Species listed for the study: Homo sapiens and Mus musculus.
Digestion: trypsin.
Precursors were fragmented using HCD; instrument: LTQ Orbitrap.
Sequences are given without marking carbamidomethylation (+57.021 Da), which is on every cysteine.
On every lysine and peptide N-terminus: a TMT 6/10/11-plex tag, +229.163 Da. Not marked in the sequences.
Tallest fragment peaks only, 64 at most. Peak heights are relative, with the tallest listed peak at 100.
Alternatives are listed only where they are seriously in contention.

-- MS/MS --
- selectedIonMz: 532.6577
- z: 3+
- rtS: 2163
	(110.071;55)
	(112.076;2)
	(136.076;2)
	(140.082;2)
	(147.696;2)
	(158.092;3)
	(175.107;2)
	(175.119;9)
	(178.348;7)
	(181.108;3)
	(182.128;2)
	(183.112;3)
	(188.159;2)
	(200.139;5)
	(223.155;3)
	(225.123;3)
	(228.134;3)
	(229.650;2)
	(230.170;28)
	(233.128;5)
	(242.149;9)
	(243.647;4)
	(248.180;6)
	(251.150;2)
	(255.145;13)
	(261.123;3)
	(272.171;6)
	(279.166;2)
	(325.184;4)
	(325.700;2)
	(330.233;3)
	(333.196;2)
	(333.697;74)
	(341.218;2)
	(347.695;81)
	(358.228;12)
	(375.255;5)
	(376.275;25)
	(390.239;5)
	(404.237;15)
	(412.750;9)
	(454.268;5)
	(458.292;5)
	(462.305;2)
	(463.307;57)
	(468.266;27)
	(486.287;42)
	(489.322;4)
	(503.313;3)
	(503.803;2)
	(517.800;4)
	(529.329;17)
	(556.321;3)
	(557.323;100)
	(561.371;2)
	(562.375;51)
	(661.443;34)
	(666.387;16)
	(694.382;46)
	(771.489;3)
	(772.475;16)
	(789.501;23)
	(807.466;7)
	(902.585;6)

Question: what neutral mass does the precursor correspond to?
Evaluating 3 × (m/z − 1.00728) gives 1594.951 Da.

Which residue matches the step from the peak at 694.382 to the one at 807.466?
A gap of 113.084 fits leucine or isoleucine (L/I), residue mass 113.084.

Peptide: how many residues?
10 amino acid residues.

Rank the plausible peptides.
{"QQAHIQVVSK": "99%"}

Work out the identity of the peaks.
110.071 [Imm-H]; 200.139 [internal-QV-CO]; 223.155 [y2-H2O++]; 228.134 [internal-QV]; 230.170 [tag ion]; 242.149 [internal-IQ]; 251.150 [internal-HI]; 330.233 [a1]; 341.218 [internal-IQV]; 347.695 [b4++]; 358.228 [b1]; 376.275 [y1]; 404.237 [b5++]; 458.292 [a2]; 463.307 [y2]; 468.266 [b6++]; 486.287 [b2]; 517.800 [b7++]; 529.329 [a3]; 557.323 [b3]; 562.375 [y3]; 661.443 [y4]; 666.387 [a4]; 694.382 [b4]; 771.489 [y5-H2O]; 772.475 [y5-NH3]; 789.501 [y5]; 807.466 [b5]; 902.585 [y6]